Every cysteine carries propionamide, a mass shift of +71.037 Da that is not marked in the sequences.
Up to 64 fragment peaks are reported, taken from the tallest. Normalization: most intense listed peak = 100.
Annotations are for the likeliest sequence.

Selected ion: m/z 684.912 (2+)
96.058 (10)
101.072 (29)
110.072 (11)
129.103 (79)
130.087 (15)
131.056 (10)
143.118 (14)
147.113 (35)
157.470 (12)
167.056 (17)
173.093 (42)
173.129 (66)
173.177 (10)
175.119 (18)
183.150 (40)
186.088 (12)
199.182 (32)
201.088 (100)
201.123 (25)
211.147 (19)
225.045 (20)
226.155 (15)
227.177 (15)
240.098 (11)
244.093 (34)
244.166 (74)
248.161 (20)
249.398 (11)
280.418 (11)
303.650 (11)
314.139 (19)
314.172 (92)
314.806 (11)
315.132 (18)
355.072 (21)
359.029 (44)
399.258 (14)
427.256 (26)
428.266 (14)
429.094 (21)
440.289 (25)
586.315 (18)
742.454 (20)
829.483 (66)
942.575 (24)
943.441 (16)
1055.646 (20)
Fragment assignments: 129.103 -> y1-18, 130.087 -> y1-17, 147.113 -> y1, 173.093 -> a2, 173.129 -> internal LS-28, 199.182 -> internal IL-28, 201.088 -> b2, 201.123 -> internal LS, 226.155 -> y2-18, 227.177 -> internal IL, 244.166 -> y2, 314.172 -> b3, 427.256 -> b4, 440.289 -> y4, 742.454 -> y7, 829.483 -> y8, 1055.646 -> y10
Proposed sequence: AEILLSSSKPVPK [0.99]
Chemical formula: C62H109N15O19 | Monoisotopic mass: 1367.8024 Da | Backbone bonds with an ion: 8 of 12 | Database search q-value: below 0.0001 | Protein: Nexilin (NEXN, Q0ZGT2) | Location: 8-20 | Taxon: Homo sapiens | Order not shown by the fragments: A1-E2, S7-K9, P10-V11

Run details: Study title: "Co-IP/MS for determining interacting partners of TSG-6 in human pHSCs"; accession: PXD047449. The biological source of the sample is Homo sapiens. Sample details: material: primary hepatic stellate cells; treatment: vehicle (PBS); time: 1 h; extract: anti-His tag co-immunoprecipitation. enzyme=trypsin. Which instrument and fragmentation? Orbitrap Fusion and HCD.